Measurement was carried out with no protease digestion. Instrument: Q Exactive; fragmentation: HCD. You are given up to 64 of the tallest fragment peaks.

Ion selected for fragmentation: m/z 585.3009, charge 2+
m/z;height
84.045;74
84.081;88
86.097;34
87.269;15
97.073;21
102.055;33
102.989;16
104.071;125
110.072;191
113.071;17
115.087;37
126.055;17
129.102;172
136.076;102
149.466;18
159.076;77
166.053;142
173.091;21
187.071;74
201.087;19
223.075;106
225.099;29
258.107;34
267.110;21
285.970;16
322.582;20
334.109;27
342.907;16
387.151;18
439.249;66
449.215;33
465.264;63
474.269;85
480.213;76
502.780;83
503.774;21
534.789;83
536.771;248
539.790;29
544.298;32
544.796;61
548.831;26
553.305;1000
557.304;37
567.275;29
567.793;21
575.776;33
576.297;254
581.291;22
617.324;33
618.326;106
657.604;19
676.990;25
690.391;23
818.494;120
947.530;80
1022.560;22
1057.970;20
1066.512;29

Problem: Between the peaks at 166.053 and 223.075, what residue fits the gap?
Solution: gap=57.022; residue=glycine (G); residue mass=57.021

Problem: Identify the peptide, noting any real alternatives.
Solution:
* YERKIKEGM[Oxidation] (prob. 99%)

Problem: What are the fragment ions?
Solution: 166.053 [y1]; 223.075 [y2]; 480.213 [y4]; 439.249 [y7^2]; 503.774 [y8^2]; 449.215 [b3]; 690.391 [b5]; 818.494 [b6]; 947.530 [b7]; 474.269 [b7^2]; 502.780 [b8^2]; 159.076 [y2-CH4SO]; 334.109 [y3-H2O]; 465.264 [b7-H2O^2]; 553.305 [p-CH4SO^2]; 576.297 [p-H2O^2]; 84.045 [imm. E-H2O]; 84.081 [imm. K-NH3]; 86.097 [imm. L/I]; 102.055 [imm. E]; 136.076 [imm. Y]

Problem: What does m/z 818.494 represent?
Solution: You are looking at b6 at m/z 818.494, which corresponds to the first 6 residues (YERKIK), charge 1+.

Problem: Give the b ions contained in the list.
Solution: b3, b5, b6, b7 and b8.

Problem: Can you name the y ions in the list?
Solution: y1, y2, y4, y7 and y8.